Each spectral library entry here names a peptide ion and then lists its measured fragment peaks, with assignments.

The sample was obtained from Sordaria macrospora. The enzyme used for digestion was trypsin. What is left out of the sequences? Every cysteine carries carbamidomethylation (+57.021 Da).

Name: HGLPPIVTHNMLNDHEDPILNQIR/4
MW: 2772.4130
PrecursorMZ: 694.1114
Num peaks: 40
195.073 120
239.113 34 internal TH
290.161 214 b(3)-H2O
308.170 207 b(3)
382.134 40 internal DHE
405.225 75 b(4)
407.264 25 internal PPIV
427.266 48 y(7)²⁺
490.301 31
502.275 70 b(5)
530.303 80 y(4)
615.360 193 b(6)
643.391 158 y(5)
690.098 31
714.432 80 b(7)
725.304 33
756.466 49 y(6)
770.390 75 b(14)²⁺
797.463 39 b(8)-H2O
815.471 62 b(8)
817.076 37
853.525 999 y(7)
911.950 23
968.556 239 y(8)
969.364 37
980.477 42
1031.003 64
1080.534 23
1097.592 187 y(9)
1197.612 36 b(11)
1232.619 77
1234.632 24
1613.742 236
1648.834 37
1805.877 54 b(16)
1821.889 116 y(15)
1903.880 57 b(17)-NH3
1920.899 319 b(17)
2369.171 42 y(20)
2466.252 450 y(21)
How sure: almost certain

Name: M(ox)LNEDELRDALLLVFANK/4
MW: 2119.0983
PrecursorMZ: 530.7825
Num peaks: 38
147.114 45 y(1)
183.150 44
183.430 41
185.165 47
191.118 49 internal FA-CO
198.467 65
198.486 65
201.124 46
219.114 50 internal FA
219.149 93 internal VF-CO
226.118 105
233.131 291 a(2)
244.129 86 y(2)-NH3
247.144 102 internal VF
261.126 190 b(2)
261.157 294 y(2)
269.061 41
301.845 48
332.193 279 y(3)
479.261 989 y(4)
567.253 21
578.329 810 y(5)
588.277 63
588.768 60
602.772 26
659.313 53
691.413 172 y(6)
833.456 251
1057.479 66
1132.492 579 b(9)
1203.524 999 b(10)
1225.590 73
1316.601 116
1317.587 257
1318.560 70
1429.683 86
1616.231 75
2026.407 82
How sure: almost certain

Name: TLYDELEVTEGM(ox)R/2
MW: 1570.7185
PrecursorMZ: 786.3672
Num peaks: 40
129.103 50
136.076 377 immonium Y
175.120 56 y(1)
187.144 999 a(2)
215.139 491 b(2)
243.135 59 internal EL
245.077 68 internal DE
251.103 55 internal YD-CO
279.097 185 internal YD
315.178 72 y(3)-CH4SO
358.161 56 internal DEL
378.203 46 b(3)
379.176 135 y(3)
399.187 118
408.140 176 internal YDE
444.220 70 y(4)-CH4SO
475.218 51 b(4)-H2O
493.229 82 b(4)
508.217 122 y(4)
521.224 64 internal LYDE
545.269 211 y(5)-CH4SO
604.261 95 b(5)-H2O
609.267 389 y(5)
622.270 60 b(5)
644.335 290 y(6)-CH4SO
708.337 387 y(6)
773.378 415 y(7)-CH4SO
819.364 46 y(7)-H2O
837.377 495 y(7)
886.462 339 y(8)-CH4SO
950.462 340 y(8)
997.490 52
1015.508 197 y(9)-CH4SO
1061.499 47 y(9)-H2O
1079.500 177 y(9)
1130.536 398 y(10)-CH4SO
1152.556 63
1194.527 379 y(10)
1293.592 451 y(11)-CH4SO
1357.596 320 y(11)
How sure: almost certain